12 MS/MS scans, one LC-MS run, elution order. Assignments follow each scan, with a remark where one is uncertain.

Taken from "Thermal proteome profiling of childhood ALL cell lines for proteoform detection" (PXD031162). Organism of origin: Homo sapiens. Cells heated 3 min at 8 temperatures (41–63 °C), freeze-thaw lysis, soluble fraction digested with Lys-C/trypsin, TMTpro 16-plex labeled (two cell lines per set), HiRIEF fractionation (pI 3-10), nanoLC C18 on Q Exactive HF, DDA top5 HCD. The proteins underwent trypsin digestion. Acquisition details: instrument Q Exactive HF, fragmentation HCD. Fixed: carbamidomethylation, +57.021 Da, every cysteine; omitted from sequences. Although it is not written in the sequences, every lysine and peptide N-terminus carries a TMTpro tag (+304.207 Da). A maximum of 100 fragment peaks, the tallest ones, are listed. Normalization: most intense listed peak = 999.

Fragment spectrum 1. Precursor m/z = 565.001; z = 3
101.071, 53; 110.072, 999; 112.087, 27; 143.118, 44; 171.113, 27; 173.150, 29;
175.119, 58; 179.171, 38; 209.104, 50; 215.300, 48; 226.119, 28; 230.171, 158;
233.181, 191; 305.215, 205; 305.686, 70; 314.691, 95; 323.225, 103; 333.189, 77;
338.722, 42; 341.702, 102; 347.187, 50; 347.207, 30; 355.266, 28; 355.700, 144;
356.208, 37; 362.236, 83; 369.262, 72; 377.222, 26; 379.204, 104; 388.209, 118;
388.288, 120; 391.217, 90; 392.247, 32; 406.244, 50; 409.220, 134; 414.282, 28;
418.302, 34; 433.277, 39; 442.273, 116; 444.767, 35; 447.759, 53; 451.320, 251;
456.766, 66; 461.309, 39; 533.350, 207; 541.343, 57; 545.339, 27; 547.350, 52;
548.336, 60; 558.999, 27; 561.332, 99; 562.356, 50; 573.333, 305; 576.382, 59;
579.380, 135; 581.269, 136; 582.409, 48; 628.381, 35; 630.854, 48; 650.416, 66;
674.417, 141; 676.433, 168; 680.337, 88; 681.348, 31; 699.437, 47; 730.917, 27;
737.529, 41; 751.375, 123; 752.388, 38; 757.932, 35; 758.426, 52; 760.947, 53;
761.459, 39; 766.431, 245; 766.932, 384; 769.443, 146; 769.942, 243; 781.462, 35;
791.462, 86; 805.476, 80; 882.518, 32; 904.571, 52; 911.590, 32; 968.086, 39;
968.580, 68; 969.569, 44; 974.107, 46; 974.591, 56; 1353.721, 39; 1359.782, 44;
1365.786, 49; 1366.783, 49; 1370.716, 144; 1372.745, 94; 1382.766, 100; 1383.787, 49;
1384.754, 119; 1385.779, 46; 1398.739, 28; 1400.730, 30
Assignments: y1 +K = 451.320; y2 +Q = 579.380; y3 +P = 676.433; y3++ = 338.722; b1 +H = 442.273; b2 +V = 541.343; b3++ +S = 314.691; b4++ +M[+15.9949] = 388.209; y2-NH3 = 562.356; b3-H2O++ = 305.686; b4-H2O++ = 379.204; a1 = 414.282; imm. Q = 101.071; imm. H = 110.072; intact tag = 305.215
Best candidate: HVSM[+15.9949]LQPQK at M+1
Conf.: 85%
Alternatives: anything else, 15%
Monoisotopic mass: 1690.9686 Da; Cleavages seen: 7 of 8; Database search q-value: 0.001; Species: Homo sapiens; Order not shown by the fragments: L5-Q6

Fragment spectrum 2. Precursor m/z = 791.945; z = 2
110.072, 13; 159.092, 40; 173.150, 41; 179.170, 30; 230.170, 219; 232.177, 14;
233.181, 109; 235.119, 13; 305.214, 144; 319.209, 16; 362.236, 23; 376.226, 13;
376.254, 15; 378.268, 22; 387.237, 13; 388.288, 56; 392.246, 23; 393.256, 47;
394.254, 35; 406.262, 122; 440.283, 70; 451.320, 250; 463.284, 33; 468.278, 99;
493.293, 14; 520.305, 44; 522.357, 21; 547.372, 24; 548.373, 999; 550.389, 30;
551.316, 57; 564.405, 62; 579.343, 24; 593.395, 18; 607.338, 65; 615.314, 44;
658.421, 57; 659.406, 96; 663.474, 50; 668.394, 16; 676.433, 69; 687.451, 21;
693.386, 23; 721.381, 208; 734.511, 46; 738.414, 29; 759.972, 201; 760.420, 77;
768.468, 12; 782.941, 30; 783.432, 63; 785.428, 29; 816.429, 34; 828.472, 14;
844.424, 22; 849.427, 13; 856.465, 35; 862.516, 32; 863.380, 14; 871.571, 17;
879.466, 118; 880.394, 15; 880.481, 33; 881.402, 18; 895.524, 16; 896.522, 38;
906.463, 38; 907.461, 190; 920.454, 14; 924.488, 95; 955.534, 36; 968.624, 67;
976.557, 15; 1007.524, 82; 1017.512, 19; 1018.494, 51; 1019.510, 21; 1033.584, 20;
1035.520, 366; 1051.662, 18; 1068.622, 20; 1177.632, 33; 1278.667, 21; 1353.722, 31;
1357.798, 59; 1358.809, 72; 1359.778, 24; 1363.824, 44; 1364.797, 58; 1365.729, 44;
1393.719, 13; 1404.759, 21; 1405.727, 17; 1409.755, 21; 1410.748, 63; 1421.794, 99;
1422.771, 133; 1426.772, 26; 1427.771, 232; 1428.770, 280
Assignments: y1 +K = 451.320; y2 +P = 548.373; y3 +Q = 676.433; y4 +W = 862.516; y5 +N = 976.557; y8 +GGS = 1177.632; b1 +T = 406.262; b2 +G = 463.284; b3 +G = 520.305; b4 +S = 607.338; b5 +N = 721.381; b6 +W = 907.461; b7 +Q = 1035.520; y3-H2O = 658.421; y3-NH3 = 659.406; b7-H2O = 1017.512; b7-NH3 = 1018.494; a1 = 378.268; a4 = 579.343; a5 = 693.386; a6 = 879.466; a7 = 1007.524; precursor-H2O++ = 782.941; precursor-NH3++ = 783.432; imm. W = 159.092; intact tag = 305.214
Best candidate: TGGSNWQPK
Conf.: 99%
Alternatives: nothing close
Monoisotopic mass: 1581.8760 Da; Cleavages seen: 8 of 8; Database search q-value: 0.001; Species: Homo sapiens; Order not shown by the fragments: none

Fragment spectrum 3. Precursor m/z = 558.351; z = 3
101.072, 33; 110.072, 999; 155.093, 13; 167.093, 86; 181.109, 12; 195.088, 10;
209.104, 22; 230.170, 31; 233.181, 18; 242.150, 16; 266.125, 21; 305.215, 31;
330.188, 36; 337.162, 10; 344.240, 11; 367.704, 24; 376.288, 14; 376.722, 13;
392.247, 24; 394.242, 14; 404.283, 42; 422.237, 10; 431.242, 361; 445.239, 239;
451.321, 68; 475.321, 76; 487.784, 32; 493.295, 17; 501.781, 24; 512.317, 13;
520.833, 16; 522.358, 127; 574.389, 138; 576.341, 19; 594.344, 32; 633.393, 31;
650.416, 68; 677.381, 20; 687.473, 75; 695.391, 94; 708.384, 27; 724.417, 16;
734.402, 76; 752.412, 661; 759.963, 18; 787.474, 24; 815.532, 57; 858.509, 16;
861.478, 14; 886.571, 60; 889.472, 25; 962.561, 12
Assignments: y1 +K = 451.321; y2 +A = 522.358; y3 +Q = 650.416; y4 +H = 787.474; y4++ = 394.242; y5 +A = 858.509; b1 +V = 404.283; b2 +A = 475.321; b3 +V = 574.389; b4 +L = 687.473; b5 +Q = 815.532; b6 +A = 886.571; b7++ +H = 512.317; y3-NH3 = 633.393; a1 = 376.288; int(AH-CO) = 181.109; int(AH) = 209.104; int(LQ) = 242.150; int(HQ) = 266.125; int(QAH) = 337.162; imm. Q = 101.072; imm. H = 110.072; intact tag = 305.215
Best candidate: VAVLQAHQAK
Conf.: 99%
Alternatives: nothing close
Monoisotopic mass: 1672.0281 Da; Cleavages seen: 9 of 9; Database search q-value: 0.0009; Order not shown by the fragments: none

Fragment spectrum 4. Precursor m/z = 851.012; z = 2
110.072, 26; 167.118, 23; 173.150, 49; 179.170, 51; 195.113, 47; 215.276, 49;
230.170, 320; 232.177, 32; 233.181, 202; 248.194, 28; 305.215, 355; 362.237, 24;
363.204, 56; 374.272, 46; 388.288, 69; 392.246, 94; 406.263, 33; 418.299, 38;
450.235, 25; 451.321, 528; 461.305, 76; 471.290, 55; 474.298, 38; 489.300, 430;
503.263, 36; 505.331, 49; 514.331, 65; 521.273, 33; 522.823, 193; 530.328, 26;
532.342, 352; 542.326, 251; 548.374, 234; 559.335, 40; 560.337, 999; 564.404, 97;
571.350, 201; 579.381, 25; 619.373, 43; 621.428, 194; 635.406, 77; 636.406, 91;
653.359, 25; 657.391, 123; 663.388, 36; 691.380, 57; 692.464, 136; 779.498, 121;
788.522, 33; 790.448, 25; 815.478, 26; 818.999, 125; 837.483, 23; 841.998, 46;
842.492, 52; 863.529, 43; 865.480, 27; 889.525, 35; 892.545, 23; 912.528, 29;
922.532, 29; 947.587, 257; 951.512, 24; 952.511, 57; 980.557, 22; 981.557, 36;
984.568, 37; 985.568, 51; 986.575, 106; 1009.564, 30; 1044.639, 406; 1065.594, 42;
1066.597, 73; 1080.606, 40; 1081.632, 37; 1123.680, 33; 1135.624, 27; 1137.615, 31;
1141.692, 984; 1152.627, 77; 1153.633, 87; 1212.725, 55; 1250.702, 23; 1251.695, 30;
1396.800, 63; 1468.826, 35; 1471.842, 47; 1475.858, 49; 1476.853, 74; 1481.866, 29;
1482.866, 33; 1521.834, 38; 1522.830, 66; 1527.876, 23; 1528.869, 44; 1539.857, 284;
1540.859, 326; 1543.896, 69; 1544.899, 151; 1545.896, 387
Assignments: y1 +K = 451.321; y2 +L = 564.404; y3 +G = 621.428; y4 +A = 692.464; y5 +S = 779.498; y7 +PA = 947.587; y7++ = 474.298; y8 +P = 1044.639; y8++ = 522.823; y9 +P = 1141.692; y9++ = 571.350; y10 +A = 1212.725; b2 +PS = 489.300; b3 +A = 560.337; b4 +P = 657.391; b7 +PPA = 922.532; b8 +S = 1009.564; b9 +A = 1080.606; b10 +G = 1137.615; b11 +L = 1250.702; y9-H2O = 1123.680; b2-H2O = 471.290; b3-H2O = 542.326; a1 = 374.272; a2 = 461.305; a3 = 532.342; int(PP-CO) = 167.118; int(PP) = 195.113; int(APPP) = 363.204; int(PPPAS) = 450.235; int(PPPASA) = 521.273; intact tag = 305.215; b11 isotope = 1251.695
Best candidate: PSAPPPASAGLK
Conf.: 99%
Alternatives: nothing close
Monoisotopic mass: 1700.0118 Da; Cleavages seen: 9 of 11; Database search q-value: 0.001; Species: Homo sapiens; Order not shown by the fragments: P1-S2, P6-A7

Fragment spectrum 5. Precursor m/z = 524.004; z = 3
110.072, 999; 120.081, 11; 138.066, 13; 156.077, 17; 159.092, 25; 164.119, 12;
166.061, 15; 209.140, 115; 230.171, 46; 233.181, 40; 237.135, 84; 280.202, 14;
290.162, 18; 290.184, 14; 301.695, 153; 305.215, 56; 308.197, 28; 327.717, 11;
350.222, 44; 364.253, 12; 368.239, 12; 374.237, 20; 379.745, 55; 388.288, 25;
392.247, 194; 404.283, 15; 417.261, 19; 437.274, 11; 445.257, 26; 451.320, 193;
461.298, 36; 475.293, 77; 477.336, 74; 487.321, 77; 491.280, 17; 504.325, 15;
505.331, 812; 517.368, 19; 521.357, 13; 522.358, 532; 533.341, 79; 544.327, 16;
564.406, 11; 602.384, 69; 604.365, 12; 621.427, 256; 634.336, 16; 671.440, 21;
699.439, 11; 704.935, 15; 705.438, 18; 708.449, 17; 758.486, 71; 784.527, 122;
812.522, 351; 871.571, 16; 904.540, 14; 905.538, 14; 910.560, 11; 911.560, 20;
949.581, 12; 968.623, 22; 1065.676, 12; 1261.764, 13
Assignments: y1 +K = 451.320; y2 +A = 522.358; y3 +V = 621.427; y4 +H = 758.486; y4++ = 379.745; y5 +L = 871.571; y6 +P = 968.623; y7 +P = 1065.676; y7++ = 533.341; b1 +S = 392.247; b2 +L = 505.331; b3 +P = 602.384; b4 +P = 699.439; b5 +L = 812.522; b6 +H = 949.581; b6++ = 475.293; b2-H2O = 487.321; a1 = 364.253; a2 = 477.336; a4 = 671.440; a5 = 784.527; int(HV-CO) = 209.140; int(HV) = 237.135; int(LPP) = 308.197; int(LHV) = 350.222; int(PPLH) = 445.257; int(PPLHV) = 544.327; imm. H = 110.072; intact tag = 305.215
Best candidate: SLPPLHVAK
Conf.: 99%
Alternatives: nothing close
Monoisotopic mass: 1568.9899 Da; Cleavages seen: 8 of 8; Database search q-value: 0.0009; Species: Homo sapiens; Order not shown by the fragments: none

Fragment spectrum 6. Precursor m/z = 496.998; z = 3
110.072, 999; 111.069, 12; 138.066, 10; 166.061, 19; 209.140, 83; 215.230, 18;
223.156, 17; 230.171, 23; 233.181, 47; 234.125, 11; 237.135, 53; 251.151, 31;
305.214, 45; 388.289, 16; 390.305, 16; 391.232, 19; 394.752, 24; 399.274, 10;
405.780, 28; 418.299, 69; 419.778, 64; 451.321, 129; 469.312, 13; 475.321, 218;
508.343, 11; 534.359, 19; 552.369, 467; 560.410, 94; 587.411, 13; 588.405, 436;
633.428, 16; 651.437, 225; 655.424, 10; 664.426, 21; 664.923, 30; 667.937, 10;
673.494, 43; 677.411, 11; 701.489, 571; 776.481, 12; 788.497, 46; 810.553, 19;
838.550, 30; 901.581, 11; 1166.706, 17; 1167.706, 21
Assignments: y1 +K = 451.321; y2 +T = 552.369; y3 +V = 651.437; y4 +H = 788.497; y4++ = 394.752; y5 +L = 901.581; b1 +L = 418.299; b2 +G = 475.321; b3 +I = 588.405; b4 +L = 701.489; b5 +H = 838.550; b5++ = 419.778; b6++ +V = 469.312; y2-H2O = 534.359; y3-H2O = 633.428; a1 = 390.305; a3 = 560.410; a4 = 673.494; a5 = 810.553; int(HV-CO) = 209.140; int(LH-CO) = 223.156; int(HV) = 237.135; int(LH) = 251.151; imm. H = 110.072; intact tag = 305.214
Best candidate: LGILHVTK
Conf.: 99%
Alternatives: nothing close
Monoisotopic mass: 1487.9685 Da; Cleavages seen: 7 of 7; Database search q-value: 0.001; Species: Homo sapiens; Order not shown by the fragments: none

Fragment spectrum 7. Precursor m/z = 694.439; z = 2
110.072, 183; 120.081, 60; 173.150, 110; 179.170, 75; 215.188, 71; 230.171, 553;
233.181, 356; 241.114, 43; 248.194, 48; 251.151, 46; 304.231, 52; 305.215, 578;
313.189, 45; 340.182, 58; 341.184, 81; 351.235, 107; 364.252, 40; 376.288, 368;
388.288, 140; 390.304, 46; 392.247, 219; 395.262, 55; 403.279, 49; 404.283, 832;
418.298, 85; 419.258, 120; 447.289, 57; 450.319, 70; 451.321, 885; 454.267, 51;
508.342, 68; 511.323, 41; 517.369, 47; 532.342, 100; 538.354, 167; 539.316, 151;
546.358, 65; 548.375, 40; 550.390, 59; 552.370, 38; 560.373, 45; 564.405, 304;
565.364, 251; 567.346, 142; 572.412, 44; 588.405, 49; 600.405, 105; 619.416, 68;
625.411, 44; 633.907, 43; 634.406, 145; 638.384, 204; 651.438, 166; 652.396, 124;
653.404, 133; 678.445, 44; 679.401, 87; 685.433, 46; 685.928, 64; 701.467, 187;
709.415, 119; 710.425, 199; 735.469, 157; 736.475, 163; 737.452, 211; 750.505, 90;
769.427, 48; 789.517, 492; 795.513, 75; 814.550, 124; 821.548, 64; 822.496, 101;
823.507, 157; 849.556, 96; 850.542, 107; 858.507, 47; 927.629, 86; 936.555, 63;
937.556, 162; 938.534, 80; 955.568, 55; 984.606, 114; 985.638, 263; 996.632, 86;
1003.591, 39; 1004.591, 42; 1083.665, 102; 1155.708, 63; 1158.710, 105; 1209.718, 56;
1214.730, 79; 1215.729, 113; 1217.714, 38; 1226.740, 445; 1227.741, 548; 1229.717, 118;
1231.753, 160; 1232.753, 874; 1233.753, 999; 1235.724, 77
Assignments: y1 +K = 451.321; y2 +N = 565.364; y3 +I = 678.445; y4 +G = 735.469; b1 +S = 392.247; b2 +F = 539.316; b3 +L = 652.396; b4 +G = 709.415; b5 +I = 822.496; b6 +N = 936.555; a1 = 364.252; a2 = 511.323; precursor-NH3++ = 685.433; imm. F = 120.081; intact tag = 305.215; b3 isotope = 653.404; precursor-NH3++ isotope = 685.928; b4 isotope = 710.425; y4 isotope = 736.475; b5 isotope = 823.507; b6 isotope = 937.556
Best candidate: SFLGINK at M+1
Conf.: 80%
Alternatives: anything else, 20%
Apparently also in the isolation window: VYAVLSK (2+), giving y2 = 538.354; b2 = 567.346; b3 = 638.384; y3 = 651.438; b4 = 737.452; y4 = 750.505; y5 = 821.548; b5 = 850.542; y6 = 984.606

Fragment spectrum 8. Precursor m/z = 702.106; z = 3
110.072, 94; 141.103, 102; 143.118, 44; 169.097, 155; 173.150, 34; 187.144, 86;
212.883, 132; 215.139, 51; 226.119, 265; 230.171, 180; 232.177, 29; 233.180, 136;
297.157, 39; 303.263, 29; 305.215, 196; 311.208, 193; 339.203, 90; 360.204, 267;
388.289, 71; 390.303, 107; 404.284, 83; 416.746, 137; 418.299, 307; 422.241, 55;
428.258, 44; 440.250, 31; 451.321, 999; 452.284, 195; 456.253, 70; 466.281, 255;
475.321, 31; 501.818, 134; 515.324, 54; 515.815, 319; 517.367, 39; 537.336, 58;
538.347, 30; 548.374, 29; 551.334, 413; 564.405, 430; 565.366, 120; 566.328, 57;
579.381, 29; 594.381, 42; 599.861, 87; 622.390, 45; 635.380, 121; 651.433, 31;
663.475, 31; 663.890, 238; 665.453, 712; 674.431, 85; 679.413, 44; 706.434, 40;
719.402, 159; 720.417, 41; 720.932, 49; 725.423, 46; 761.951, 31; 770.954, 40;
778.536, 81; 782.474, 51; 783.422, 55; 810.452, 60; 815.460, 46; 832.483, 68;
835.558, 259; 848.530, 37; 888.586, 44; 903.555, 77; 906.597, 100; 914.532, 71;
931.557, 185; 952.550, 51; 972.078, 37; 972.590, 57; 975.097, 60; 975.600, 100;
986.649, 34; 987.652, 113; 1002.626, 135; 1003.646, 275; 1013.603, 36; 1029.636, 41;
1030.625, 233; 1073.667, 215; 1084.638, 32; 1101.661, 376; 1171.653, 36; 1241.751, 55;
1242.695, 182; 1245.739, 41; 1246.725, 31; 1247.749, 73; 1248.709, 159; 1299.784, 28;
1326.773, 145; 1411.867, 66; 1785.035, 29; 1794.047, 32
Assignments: y1 +K = 451.321; y2 +L = 564.405; y3 +T = 665.453; y4 +I = 778.536; y5 +G = 835.558; y6 +A = 906.597; y7 +P = 1003.646; b3 +RE[+14.0157]D = 719.402; b3++ = 360.204; b4 +L = 832.483; b4++ = 416.746; b5 +V = 931.557; b5++ = 466.281; b6 +V = 1030.625; b6++ = 515.815; b7 +A = 1101.661; b7++ = 551.334; b8++ +P = 599.861; b9++ +A = 635.380; b10 +G = 1326.773; b10++ = 663.890; b12++ +IT = 770.954; y6-H2O = 888.586; b4-NH3 = 815.460; b5-NH3 = 914.532; b6-NH3 = 1013.603; b7-NH3 = 1084.638; b12-H2O++ = 761.951; a5 = 903.555; a6 = 1002.626; a7 = 1073.667; int(AP-CO) = 141.103; int(AP) = 169.097; int(IT-CO) = 187.144; int(IT) = 215.139; int(PAG) = 226.119; int(APAG) = 297.157; int(VAPA) = 339.203; int(PAGIT) = 440.250; intact tag = 305.215
Best candidate: RE[+14.0157]DLVVAPAGITLK
Conf.: 55%
Alternatives: RED[+14.0157]LVVAPAGITLK, 30%; R[+14.0157]EDLVVAPAGITLK, 5%
The peaks do not settle the modification site.
Species: Homo sapiens

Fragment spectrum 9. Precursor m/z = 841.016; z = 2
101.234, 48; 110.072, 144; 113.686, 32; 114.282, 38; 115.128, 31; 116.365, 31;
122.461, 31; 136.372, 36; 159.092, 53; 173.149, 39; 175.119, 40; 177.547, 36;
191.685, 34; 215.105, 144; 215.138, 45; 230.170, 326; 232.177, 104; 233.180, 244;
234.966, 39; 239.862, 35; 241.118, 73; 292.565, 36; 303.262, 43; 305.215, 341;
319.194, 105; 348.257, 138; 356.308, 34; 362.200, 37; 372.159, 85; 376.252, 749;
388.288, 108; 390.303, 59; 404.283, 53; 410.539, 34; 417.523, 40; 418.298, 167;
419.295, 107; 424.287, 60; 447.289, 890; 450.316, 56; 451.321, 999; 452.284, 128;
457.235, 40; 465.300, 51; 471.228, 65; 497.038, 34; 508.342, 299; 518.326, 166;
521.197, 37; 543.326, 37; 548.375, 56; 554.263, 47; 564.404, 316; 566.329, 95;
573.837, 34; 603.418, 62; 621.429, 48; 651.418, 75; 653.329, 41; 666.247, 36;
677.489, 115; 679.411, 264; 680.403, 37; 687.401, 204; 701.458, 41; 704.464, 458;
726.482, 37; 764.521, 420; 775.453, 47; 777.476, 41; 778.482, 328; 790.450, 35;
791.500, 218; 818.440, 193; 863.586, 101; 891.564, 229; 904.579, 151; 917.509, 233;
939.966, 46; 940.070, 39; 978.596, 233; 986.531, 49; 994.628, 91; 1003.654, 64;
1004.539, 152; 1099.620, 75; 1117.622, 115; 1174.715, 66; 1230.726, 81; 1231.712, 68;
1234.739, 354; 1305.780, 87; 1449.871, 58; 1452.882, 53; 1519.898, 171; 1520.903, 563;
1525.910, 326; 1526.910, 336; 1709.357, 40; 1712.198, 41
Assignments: y1 +K = 451.321; y2 +L = 564.404; y3 +L = 677.489; y4 +S = 764.521; y5 +V = 863.586; y6 +M = 994.628; y8 +PE[+14.0157] = 1234.739; y9 +A = 1305.780; b1 +A = 376.252; b2 +A = 447.289; b4 +PE[+14.0157] = 687.401; b5 +M = 818.440; b6 +V = 917.509; b7 +S = 1004.539; b8 +L = 1117.622; b7-H2O = 986.531; b8-H2O = 1099.620; a1 = 348.257; a2 = 419.295; a5 = 790.450; int(PE[+14.0157]M) = 372.159; int(PE[+14.0157]MV) = 471.228; intact tag = 305.215
Best candidate: AAPE[+14.0157]MVSLLK
Conf.: 90%
Alternatives: nothing close
Monoisotopic mass: 1680.0141 Da; Cleavages seen: 8 of 9; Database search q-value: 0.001; Species: Homo sapiens; Order not shown by the fragments: P3-E4

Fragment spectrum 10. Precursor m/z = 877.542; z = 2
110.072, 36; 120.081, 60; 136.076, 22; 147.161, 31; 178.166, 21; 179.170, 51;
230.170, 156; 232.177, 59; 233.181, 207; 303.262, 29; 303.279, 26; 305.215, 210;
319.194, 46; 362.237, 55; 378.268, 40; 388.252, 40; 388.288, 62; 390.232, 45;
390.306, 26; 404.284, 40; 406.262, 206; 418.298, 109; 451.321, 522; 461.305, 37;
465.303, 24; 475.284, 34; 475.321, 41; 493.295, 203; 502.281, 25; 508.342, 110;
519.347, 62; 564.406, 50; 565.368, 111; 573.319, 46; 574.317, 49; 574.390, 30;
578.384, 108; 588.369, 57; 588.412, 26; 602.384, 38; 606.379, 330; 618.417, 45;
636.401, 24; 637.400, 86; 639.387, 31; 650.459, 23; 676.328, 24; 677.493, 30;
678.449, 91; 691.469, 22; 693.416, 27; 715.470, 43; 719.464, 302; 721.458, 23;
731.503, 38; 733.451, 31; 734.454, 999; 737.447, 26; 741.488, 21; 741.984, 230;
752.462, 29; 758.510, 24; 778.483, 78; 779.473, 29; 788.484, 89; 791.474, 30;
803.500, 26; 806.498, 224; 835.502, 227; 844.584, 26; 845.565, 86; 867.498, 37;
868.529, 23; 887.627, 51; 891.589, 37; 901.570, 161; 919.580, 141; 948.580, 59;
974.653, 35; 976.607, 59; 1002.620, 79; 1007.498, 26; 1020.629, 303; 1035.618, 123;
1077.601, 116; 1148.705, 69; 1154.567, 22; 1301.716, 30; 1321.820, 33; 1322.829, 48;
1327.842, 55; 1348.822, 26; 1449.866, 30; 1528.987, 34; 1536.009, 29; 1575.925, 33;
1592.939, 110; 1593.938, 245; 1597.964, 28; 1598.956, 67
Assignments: y1 +K = 451.321; y2 +W = 637.400; y3 +P = 734.454; y4 +T = 835.502; y5 +L = 948.580; y6 +S = 1035.618; y7 +I = 1148.705; y9 +SI = 1348.822; b1 +T = 406.262; b2 +S = 493.295; b3 +I = 606.379; b4 +I = 719.464; b5 +S = 806.498; b6 +L = 919.580; b7 +T = 1020.629; b2-H2O = 475.284; b3-H2O = 588.369; b5-H2O = 788.484; b6-H2O = 901.570; b7-H2O = 1002.620; a1 = 378.268; a2 = 465.303; a3 = 578.384; a4 = 691.469; a6 = 891.589; precursor-H2O++ = 868.529; intact tag = 305.215
Best candidate: TSIISLTPWK
Conf.: 99%
Alternatives: nothing close
Monoisotopic mass: 1753.0635 Da; Cleavages seen: 9 of 9; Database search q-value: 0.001; Species: Homo sapiens; Order not shown by the fragments: none

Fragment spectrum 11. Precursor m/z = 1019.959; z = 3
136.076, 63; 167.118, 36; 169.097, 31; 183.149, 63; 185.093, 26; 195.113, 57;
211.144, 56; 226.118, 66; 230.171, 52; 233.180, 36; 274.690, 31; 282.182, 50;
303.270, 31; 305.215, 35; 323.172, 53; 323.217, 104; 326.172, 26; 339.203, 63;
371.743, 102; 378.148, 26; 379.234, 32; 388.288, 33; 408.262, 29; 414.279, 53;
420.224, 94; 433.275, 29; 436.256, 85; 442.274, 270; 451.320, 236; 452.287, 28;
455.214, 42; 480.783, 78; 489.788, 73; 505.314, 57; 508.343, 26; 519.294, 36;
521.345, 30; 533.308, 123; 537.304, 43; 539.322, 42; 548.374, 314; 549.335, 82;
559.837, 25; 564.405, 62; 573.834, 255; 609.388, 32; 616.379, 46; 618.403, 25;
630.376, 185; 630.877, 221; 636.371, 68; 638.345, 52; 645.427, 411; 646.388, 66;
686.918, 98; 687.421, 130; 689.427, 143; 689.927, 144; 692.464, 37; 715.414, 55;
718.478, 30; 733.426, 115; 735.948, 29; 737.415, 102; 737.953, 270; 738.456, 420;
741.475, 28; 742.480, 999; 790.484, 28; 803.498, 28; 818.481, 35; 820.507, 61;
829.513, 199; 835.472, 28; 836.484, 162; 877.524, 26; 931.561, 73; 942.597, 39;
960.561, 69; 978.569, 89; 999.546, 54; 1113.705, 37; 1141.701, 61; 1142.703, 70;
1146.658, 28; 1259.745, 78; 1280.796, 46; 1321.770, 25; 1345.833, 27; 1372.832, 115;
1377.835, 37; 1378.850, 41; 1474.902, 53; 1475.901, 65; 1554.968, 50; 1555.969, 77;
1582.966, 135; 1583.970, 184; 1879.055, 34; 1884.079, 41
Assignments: y1 +K = 451.320; y2 +P = 548.374; y2++ = 274.690; y3 +P = 645.427; y3++ = 323.217; y4 +P = 742.480; y4++ = 371.743; y5 +S = 829.513; y6 +L = 942.597; y9 +PQL = 1280.796; y10 +P = 1377.835; y10++ = 689.427; y11 +P = 1474.902; y11++ = 737.953; b1 +H = 442.274; b2 +P = 539.322; b5 +PAL = 820.507; b6 +G = 877.524; b7 +T = 978.569; b7++ = 489.788; b9 +PA = 1146.658; b9++ = 573.834; b10 +L = 1259.745; b10++ = 630.376; b11 +L = 1372.832; b11++ = 686.918; b13 +PL = 1582.966; b7-H2O = 960.561; b7-H2O++ = 480.783; a1 = 414.279; a13 = 1554.968; int(PP-CO) = 167.118; int(PA) = 169.097; int(LP-CO) = 183.149; int(SP) = 185.093; int(PP) = 195.113; int(LP) = 211.144; int(PQ) = 226.118; int(PAL) = 282.182; int(PPQ) = 323.172; int(PQL) = 339.203; int(PPAL) = 379.234; int(PPPQ) = 420.224; int(PPQL) = 436.256; int(PQLL) = 452.287; int(PPPQL) = 533.308; int(PPALGT) = 537.304; int(PPQLLS) = 636.371; intact tag = 305.215; b10++ isotope = 630.877; b11++ isotope = 687.421; y10++ isotope = 689.927; y11++ isotope = 738.456; y10 isotope = 1378.850; y11 isotope = 1475.901; a13 isotope = 1555.969; b13 isotope = 1583.970
Best candidate: HPPALGTPALLPLPPPQLLSPPPK at M+1
Conf.: 99%
Alternatives: nothing close
Monoisotopic mass: 3055.8447 Da; Cleavages seen: 17 of 23; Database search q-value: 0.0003; Species: Homo sapiens; Order not shown by the fragments: P3-L5, P8-A9, P12-L13, P16-L18

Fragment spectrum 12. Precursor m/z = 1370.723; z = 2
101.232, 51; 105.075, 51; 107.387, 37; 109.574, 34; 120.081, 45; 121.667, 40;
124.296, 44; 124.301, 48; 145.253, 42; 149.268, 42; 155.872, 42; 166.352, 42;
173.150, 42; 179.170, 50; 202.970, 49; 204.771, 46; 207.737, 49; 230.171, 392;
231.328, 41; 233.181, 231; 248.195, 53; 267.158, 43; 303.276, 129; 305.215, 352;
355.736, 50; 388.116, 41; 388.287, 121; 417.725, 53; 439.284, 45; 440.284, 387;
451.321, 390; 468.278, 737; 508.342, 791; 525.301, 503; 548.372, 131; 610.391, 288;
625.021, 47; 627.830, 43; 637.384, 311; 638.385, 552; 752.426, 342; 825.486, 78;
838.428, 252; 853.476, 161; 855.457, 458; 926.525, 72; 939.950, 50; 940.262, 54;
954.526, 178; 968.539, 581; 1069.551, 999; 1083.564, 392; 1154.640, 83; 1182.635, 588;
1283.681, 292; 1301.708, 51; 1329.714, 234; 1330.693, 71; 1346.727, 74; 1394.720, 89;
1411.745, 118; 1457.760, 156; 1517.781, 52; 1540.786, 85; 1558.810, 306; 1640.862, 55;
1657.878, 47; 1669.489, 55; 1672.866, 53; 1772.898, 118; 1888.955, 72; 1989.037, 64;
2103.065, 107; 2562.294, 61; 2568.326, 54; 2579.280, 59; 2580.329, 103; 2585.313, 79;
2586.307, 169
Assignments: y1 +K = 451.321; y2 +G = 508.342; y3 +E = 637.384; y4 +W[+31.9898] = 855.457; y5 +L = 968.539; y6 +D = 1083.564; y8 +TV = 1283.681; y9 +Q = 1411.745; y15 = 2103.065; b1 +Y = 468.278; b2 +G = 525.301; b3 +I = 638.385; b4 +N = 752.426; b5 +T = 853.476; b6 +T = 954.526; b7 +D = 1069.551; b8 +I = 1182.635; b9 +F = 1329.714; b10 +Q = 1457.760; b11 +T = 1558.810; b12 +V = 1657.878; b13 +D = 1772.898; y4-NH3 = 838.428; y9-NH3 = 1394.720; b11-H2O = 1540.786; b12-NH3 = 1640.862; a1 = 440.284; a3 = 610.391; a5 = 825.486; a6 = 926.525; a8 = 1154.640; a9 = 1301.708; imm. F = 120.081; intact tag = 305.215
Best candidate: YGINTTDIFQTVDLW[+31.9898]EGK
Conf.: 90%
Alternatives: nothing close
Monoisotopic mass: 2739.4253 Da; Cleavages seen: 17 of 17; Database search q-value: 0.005; Species: Homo sapiens; Order not shown by the fragments: none